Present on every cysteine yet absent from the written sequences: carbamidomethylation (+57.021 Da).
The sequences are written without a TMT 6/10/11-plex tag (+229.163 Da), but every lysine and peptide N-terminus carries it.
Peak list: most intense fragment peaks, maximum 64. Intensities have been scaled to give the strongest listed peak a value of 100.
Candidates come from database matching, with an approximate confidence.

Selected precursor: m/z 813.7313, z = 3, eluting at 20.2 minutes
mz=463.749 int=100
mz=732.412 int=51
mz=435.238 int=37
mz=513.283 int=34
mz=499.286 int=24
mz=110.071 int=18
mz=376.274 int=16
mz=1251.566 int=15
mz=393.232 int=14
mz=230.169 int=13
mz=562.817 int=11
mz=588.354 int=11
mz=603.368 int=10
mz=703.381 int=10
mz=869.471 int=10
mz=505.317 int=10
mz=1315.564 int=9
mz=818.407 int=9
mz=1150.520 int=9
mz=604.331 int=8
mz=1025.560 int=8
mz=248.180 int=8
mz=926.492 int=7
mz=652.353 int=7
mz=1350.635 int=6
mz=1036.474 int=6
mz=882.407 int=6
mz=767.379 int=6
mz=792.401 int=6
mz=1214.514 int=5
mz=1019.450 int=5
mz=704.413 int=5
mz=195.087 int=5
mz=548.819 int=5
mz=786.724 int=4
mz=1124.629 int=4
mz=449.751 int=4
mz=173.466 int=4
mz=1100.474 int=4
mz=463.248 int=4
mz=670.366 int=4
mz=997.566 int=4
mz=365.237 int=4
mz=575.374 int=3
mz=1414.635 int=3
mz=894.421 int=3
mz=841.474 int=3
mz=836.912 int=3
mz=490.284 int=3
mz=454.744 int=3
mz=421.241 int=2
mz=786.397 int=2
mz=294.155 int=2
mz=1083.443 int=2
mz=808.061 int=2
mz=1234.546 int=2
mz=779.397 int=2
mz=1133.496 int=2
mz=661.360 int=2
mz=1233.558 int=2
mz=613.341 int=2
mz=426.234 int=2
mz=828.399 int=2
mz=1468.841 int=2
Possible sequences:
  YPIEHGVVTNW(diox)DDM(ox)EK, 0.90
PTMs: dioxidation on W11 and oxidation on M14 | Calculated mass: 2438.1830 Da | Error: -4.5 ppm | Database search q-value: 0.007 | Source protein: Actin (CTHT_0062070, G0SE15) | Taxon: Chaetomium thermophilum | Measured neutral mass: 2438.172 Da | Stretches of unproven order: none
Fragment assignments: 376.274 y1; 505.317 y2; 652.353 y3; 767.379 y4; 882.407 y5; 1100.474 y6; 1214.514 y7; 1315.564 y8; 1414.635 y9; 393.232 b1; 490.284 b2; 603.368 b3; 732.412 b4; 869.471 b5; 435.238 b5++; 926.492 b6; 463.749 b6++; 1025.560 b7; 513.283 b7++; 1124.629 b8; 562.817 b8++; 613.341 b9++; 670.366 b10++; 779.397 b11++; 836.912 b12++; 894.421 b13++; 588.354 y3-CH4SO; 703.381 y4-CH4SO; 818.407 y5-CH4SO; 1036.474 y6-CH4SO; 1083.443 y6-NH3; 1150.520 y7-CH4SO; 1251.566 y8-CH4SO; 1350.635 y9-CH4SO; 426.234 b5-H2O++; 454.744 b6-H2O++; 604.331 b9-H2O++; 661.360 b10-H2O++; 828.399 b12-NH3++; 365.237 a1; 575.374 a3; 704.413 a4; 841.474 a5; 997.566 a7; 792.401 precursor-CH4SO+++; 808.061 precursor-NH3+++; 195.087 internal-HG; 294.155 internal-HGV; 110.071 imm. H; 230.169 intact tag

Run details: Organism of origin: Thermochaetoides thermophila. Sample details: strain: CGMCC 3.17990; material: mycelium; medium: CCM medium; time: 3 days growth; temperature: 30, 50 and 55 °C mixed in one TMT set; fraction: 11. Proteolysis was carried out with trypsin. Data were collected with HCD fragmentation on Q Exactive Plus.